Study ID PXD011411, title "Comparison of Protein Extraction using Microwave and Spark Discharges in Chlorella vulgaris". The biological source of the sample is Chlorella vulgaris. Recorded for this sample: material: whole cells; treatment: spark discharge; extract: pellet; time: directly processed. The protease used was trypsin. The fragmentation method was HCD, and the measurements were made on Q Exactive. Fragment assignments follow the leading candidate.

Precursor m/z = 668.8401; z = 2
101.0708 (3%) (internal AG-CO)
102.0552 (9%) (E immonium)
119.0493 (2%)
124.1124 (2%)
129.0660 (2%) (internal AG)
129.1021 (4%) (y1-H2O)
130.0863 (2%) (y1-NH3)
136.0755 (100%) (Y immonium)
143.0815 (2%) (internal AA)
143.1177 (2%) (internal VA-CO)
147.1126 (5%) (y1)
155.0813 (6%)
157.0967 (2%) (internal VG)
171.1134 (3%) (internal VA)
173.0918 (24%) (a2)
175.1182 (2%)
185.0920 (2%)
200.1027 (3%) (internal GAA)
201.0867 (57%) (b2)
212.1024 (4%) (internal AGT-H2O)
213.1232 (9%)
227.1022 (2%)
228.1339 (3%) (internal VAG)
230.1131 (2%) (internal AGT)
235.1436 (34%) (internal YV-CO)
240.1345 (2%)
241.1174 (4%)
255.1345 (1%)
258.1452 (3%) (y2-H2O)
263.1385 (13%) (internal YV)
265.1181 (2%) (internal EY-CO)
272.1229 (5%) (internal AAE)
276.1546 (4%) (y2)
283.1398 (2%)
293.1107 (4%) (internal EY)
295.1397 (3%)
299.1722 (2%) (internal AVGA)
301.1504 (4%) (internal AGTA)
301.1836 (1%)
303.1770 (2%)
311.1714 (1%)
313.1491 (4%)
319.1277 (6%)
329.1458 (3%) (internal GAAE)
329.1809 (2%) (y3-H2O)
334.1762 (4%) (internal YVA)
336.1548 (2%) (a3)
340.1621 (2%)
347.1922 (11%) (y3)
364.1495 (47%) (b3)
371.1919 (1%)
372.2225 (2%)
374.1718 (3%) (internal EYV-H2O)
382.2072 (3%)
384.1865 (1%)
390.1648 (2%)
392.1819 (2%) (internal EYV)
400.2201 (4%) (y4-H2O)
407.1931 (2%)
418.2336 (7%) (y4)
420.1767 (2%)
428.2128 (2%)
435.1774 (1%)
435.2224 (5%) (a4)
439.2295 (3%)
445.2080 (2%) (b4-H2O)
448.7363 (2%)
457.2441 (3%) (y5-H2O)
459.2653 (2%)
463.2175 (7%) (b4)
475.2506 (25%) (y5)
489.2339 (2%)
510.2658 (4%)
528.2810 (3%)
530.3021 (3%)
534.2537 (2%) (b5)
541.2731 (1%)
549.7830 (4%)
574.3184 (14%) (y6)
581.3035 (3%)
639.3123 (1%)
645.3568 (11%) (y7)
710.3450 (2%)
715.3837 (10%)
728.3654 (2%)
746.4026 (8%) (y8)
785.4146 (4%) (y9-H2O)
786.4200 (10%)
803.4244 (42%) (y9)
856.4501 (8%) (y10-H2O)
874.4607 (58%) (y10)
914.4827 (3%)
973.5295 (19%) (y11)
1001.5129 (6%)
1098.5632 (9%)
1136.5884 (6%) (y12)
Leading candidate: AEYVAGTAVGAAEK
Est. probability: 0.99
Modified residues: none; Formula: C58H93N15O21; Precursor mass error: -1.0 ppm; Explained intensity: 81%; Cleavages seen: 12 of 13; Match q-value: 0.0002; Protein: Uncharacterized protein (D9Q98_008985, A0A9D4TGZ0); Neutral mass: 1335.666 Da; Residues whose order the peaks leave open: A1-E2